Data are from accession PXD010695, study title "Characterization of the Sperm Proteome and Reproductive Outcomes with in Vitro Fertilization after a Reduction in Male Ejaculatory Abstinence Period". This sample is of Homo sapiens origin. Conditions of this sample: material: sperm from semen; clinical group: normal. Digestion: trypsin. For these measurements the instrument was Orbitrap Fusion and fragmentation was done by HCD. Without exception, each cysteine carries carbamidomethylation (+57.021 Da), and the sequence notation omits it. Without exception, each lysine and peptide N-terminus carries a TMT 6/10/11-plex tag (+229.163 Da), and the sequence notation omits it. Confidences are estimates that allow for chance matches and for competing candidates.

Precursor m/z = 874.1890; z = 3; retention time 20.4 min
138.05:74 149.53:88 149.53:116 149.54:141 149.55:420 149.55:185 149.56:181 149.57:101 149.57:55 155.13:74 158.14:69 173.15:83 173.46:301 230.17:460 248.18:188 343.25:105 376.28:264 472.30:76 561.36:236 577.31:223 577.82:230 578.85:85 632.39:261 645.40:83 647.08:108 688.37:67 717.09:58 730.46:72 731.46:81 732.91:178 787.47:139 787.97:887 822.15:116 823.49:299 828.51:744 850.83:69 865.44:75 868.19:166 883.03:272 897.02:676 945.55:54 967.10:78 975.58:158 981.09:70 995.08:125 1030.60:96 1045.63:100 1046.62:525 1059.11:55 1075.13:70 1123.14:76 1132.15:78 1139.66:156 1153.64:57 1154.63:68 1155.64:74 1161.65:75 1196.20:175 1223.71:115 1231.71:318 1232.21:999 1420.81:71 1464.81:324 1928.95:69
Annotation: y1 +K = 376.28, y3 +GQ = 561.36, y4 +A = 632.39, y5 +V = 731.46, y6 +P = 828.51, y7 +F = 975.58, y8 +A = 1046.62, y9 +D = 1161.65, y12^2+ +KGK = 967.10, y14^2+ +SE = 1075.13, y14^3+ = 717.09, y15^2+ +E = 1139.66, b1 +I = 343.25, b2 +E = 472.30, b4 +SE = 688.37, b5 +K = 1045.63, b7^2+ +GK = 730.46, b8^2+ +D = 787.97, b9^2+ +A = 823.49, b10^2+ +F = 897.02, b11^2+ +P = 945.55, b12^2+ +V = 995.08, b13^2+ +A = 1030.60, b14^2+ +G = 1059.11, b15^2+ +Q = 1123.14, prec-18^3+ = 868.19, cleaved tag = 230.17
Putative peptide: IESEKGKDAFPVAGQK (99%)
Modified residues: only the fixed ones
Monoisotopic mass: 2619.5407 Da
Error: +1.7 ppm
Explained intensity: 50%
Protein match: UV excision repair protein RAD23 homolog B (RAD23B, P54727)
Residues: 30-45
Residues whose order the peaks leave open: S3-E4, G6-K7